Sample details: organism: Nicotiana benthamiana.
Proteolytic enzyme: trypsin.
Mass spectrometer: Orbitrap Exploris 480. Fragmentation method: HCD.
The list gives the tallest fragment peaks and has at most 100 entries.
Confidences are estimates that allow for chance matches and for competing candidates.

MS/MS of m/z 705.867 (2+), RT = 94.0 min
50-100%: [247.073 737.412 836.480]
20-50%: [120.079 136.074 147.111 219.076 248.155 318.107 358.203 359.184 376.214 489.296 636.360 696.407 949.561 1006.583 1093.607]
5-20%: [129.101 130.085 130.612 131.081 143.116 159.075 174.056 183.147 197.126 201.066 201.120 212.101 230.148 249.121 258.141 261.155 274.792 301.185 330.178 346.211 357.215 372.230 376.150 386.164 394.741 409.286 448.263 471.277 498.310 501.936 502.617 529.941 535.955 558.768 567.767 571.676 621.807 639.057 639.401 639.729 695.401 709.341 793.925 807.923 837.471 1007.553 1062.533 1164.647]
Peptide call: MDASGLVTFLQTK [confident]
Modifications: none; Bond coverage: 11 of 12; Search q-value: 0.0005
Peak labels:
m/z 120.079: immonium F
m/z 129.101: y1-H2O
m/z 130.085: y1-NH3
m/z 131.081: int(AS-CO)
m/z 147.111: y1
m/z 159.075: int(AS)
m/z 201.120: int(VT)
m/z 219.076: a2
m/z 230.148: y2-H2O
m/z 247.073: b2
m/z 248.155: y2
m/z 249.121: int(TF)
m/z 258.141: int(SGL)
m/z 261.155: int(FL)
m/z 318.107: b3
m/z 358.203: y3-H2O
m/z 359.184: y3-NH3
m/z 376.214: y3
m/z 471.277: y4-H2O
m/z 489.296: y4
m/z 636.360: y5
m/z 737.412: y6
m/z 836.480: y7
m/z 949.561: y8
m/z 1006.583: y9
m/z 1093.607: y10
m/z 1164.647: y11